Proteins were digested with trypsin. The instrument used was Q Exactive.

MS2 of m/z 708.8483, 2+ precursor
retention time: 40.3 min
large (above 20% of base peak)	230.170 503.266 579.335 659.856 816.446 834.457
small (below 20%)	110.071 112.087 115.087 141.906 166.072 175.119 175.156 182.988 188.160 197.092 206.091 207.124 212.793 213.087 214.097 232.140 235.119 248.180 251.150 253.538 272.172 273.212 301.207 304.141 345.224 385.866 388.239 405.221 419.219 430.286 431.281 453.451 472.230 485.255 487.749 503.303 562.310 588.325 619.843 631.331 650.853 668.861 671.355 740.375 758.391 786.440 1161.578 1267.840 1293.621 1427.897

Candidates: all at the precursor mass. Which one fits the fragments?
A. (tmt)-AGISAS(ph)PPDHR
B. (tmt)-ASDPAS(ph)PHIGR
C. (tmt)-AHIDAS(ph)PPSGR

Candidate B. Totals of matched b and y ions: 2 for A, 8 for B and 3 for C.

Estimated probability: 0.99
Annotation: 110.071 is imm(H); 112.087 is imm(R-NH3); 175.119 is y1; 207.124 is internal PH-CO; 213.087 is internal DP; 230.170 is whole tag; 232.140 is y2; 235.119 is internal PH; 251.150 is internal HI; 273.212 is a1; 301.207 is b1; 345.224 is y3; 388.239 is b2; 405.221 is internal PHIG; 485.255 is b3-H2O; 487.749 is b8-H3PO4^2+; 503.266 is b3; 562.310 is y5-NH3; 579.335 is y5; 659.856 is p-H3PO4^2+; 671.355 is b5; 740.375 is b6-H3PO4; 816.446 is y8-H3PO4